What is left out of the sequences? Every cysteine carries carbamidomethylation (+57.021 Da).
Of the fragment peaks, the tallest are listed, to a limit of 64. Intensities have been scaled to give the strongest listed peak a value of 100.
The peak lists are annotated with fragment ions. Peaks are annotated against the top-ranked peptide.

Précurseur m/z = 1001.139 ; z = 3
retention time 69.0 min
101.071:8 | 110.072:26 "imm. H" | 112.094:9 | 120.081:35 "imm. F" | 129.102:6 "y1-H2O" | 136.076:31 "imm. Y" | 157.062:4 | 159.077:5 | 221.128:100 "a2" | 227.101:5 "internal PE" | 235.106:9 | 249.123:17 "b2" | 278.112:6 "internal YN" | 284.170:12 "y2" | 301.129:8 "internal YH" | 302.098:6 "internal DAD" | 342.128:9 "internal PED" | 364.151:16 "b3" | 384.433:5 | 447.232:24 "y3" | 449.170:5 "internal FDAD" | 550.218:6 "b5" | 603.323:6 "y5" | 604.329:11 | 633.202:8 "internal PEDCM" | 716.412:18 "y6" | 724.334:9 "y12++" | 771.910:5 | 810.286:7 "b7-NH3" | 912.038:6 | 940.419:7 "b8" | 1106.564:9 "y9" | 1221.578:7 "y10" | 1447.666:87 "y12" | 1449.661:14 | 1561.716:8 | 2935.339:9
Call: TFDADYNLLDSSVIPEDCMVLGVYHK
Match confidence: 90%
Elemental formula: C133H201N31O44S2
Calculated mass: 3000.3885 Da
Bonds covered: 11 of 25
Residues the ladder does not order: T1-F2, A4-D5, Y6-L8, L9-I14, P15-E16, C18-V20, G22-V23, H25-K26

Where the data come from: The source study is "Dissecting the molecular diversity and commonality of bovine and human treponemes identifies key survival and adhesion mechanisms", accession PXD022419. The sample: organism: Treponema pedis; material: cell pellet. The enzyme used for digestion was trypsin. Note that the instrument was Q Exactive.